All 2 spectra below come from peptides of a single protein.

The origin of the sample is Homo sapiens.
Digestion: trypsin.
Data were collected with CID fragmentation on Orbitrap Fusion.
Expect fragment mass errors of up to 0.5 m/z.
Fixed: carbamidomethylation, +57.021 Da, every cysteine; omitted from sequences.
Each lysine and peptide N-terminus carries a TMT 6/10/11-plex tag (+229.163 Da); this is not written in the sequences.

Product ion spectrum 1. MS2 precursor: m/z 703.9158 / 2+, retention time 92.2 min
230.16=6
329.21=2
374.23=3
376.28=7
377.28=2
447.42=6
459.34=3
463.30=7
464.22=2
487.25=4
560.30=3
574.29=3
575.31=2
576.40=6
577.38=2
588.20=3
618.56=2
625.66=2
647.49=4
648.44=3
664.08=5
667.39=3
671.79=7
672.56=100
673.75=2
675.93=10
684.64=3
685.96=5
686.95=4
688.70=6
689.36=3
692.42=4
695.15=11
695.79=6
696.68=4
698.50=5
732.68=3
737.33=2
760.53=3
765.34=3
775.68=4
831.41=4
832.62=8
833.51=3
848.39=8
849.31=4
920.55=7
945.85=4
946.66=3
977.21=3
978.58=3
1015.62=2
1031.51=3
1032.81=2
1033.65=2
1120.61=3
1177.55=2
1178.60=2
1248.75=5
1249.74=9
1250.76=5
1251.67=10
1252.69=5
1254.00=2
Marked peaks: {"prec-H2O^2+": 695.15, "y6": 920.55, "y1": 376.28, "y2": 463.30, "y3": 576.40, "b6": 831.41, "b3": 487.25, "b8": 1031.51, "b4": 574.29, "b2": 374.23, "y8": 1120.61, "a3": 459.34, "y1 isotope": 377.28, "y3 isotope": 577.38, "y2 isotope": 464.22, "y7-H2O": 1015.62}
Possible peptides:
- GSLSQELSK, probability 0.99

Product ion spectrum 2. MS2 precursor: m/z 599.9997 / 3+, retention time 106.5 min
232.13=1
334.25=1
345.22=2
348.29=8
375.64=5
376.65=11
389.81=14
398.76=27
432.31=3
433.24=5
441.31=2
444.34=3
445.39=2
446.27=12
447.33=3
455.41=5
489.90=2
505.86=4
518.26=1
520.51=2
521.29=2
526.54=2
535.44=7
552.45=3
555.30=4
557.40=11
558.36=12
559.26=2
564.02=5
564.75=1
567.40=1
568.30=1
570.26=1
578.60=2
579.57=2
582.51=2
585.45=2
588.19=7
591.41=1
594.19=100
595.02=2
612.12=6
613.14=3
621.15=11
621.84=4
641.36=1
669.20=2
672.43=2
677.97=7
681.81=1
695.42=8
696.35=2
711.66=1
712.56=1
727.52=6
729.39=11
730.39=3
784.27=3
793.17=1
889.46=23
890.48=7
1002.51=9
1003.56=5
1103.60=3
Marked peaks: {"prec-H2O^3+": 594.19, "b5^2+": 398.76, "y8": 889.46, "b5-H2O^2+": 389.81, "b3": 558.36, "b6-H2O^2+": 446.27, "y7": 729.39, "y5": 557.40, "y11^2+ or b9^2+": 621.15, "y9": 1002.51, "b4": 695.42, "b4^2+": 348.29, "y8 isotope": 890.48, "b7^2+": 535.44, "b10^2+": 677.97, "b11^2+": 727.52, "b6^2+": 455.41, "b8^2+": 564.02, "y9 isotope": 1003.56, "y7 isotope": 730.39, "y10": 1103.60, "y4": 444.34, "y10^2+": 552.45, "b3 isotope": 559.26, "y3": 345.22, "b4 isotope": 696.35}
Possible peptides:
- SLQHTLCGDLVLGR, probability 0.99

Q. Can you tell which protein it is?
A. Pecanex-like protein 3 (PCNX3, Q9H6A9).